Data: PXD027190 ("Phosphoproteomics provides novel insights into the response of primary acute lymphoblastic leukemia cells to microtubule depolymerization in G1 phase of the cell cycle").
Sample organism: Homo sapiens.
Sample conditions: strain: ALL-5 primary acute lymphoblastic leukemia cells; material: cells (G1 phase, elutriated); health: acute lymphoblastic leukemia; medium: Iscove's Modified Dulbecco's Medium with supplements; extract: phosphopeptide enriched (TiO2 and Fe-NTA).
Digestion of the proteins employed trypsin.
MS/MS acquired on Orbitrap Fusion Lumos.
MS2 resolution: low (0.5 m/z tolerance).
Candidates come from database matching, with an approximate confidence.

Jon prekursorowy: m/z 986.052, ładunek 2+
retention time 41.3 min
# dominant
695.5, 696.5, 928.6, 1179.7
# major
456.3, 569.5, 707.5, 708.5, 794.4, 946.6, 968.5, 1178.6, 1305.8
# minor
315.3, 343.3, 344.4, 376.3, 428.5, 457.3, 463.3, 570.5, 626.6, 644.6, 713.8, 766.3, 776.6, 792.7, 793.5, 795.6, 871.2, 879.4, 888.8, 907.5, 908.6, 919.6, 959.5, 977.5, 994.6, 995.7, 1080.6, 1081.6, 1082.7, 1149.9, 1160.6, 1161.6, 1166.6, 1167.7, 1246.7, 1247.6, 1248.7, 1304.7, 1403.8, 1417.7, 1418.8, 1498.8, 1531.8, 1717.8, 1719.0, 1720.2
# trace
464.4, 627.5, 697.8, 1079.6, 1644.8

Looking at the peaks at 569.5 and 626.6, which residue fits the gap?
The match is glycine (G): gap 57.1, residue mass 57.0.

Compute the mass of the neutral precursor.
1970.089 Da, where the mass equals 2 times (m/z − 1.00728).

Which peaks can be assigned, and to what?
376.3: y1 +K(+229.16); 463.3: y2 +S; 707.5: y4 +PF; 794.4: y5 +S; 907.5: y6 +L; 994.6: y7 +S; 1178.6: y9 +PS; 343.3: b1 +(+229.16)-L; 456.3: b2 +L; 569.5: b3 +L; 626.6: b4 +G; 1304.7: y11-H3PO4; 1417.7: y12-H3PO4; 1498.8: y12-NH3; 695.5: b5-H3PO4; 792.7: b6-H3PO4; 879.4: b7-H3PO4; 959.5: b7-H2O; 1079.6: b9-H3PO4; 1166.6: b10-H3PO4; 1246.7: b10-H2O; 315.3: a1; 428.5: a2; 627.5: b4 13C; 708.5: y4 13C; 908.6: y6 13C

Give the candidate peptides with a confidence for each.
(+229.16)-LLLGS(+79.97)PSSLSPFSK(+229.16) (0.98)

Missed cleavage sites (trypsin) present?
None were missed.